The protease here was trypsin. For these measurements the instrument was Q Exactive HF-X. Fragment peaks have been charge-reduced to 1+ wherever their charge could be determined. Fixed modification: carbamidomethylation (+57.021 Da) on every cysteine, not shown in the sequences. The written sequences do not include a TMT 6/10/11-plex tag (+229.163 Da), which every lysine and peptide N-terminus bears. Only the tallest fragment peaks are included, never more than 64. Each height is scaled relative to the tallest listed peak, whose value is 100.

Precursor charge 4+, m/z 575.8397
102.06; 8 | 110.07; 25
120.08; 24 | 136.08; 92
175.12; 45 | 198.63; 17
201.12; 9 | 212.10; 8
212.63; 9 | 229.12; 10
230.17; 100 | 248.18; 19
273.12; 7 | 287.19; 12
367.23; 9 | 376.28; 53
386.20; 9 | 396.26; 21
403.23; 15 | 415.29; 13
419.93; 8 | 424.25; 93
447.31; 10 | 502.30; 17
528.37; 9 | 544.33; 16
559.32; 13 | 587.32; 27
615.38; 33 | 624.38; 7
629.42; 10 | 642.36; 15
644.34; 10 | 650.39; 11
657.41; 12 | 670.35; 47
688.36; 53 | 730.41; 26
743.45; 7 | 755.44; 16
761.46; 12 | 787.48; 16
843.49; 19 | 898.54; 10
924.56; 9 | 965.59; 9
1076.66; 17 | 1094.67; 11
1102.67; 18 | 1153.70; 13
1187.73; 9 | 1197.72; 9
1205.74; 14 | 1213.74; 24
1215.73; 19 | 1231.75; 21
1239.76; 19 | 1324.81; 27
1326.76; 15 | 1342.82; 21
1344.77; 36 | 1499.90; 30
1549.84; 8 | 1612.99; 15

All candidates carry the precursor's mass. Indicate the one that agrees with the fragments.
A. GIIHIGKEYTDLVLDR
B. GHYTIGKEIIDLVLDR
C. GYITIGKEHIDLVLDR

Candidate B: GHYTIGKEIIDLVLDR. Count of matched b and y ions: 7 for A, 15 for B and 7 for C.

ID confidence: secure, 99%
Interpreted peaks: 102.06 = immonium E, 110.07 = immonium H, 136.08 = immonium Y, 175.12 = y(1), 201.12 = internal-ID-CO, 212.63 = b(2) 2+, 229.12 = internal-ID, 230.17 = tag ion, 273.12 = y(2)-NH3, 287.19 = b(1), 386.20 = y(3)-NH3, 396.26 = a(2), 403.23 = y(3), 415.29 = internal-GK, 424.25 = b(2), 502.30 = y(4), 528.37 = internal-IGK, 544.33 = internal-GKE, 559.32 = a(3), 587.32 = b(3), 615.38 = y(5), 629.42 = internal-TIGK, 657.41 = internal-IGKE, 670.35 = b(4)-H2O, 688.36 = b(4), 730.41 = y(6), 843.49 = y(7), 1187.73 = a(7), 1197.72 = b(7)-H2O, 1215.73 = b(7), 1326.76 = b(8)-H2O, 1344.77 = b(8), 1499.90 = y(11), 1612.99 = y(12)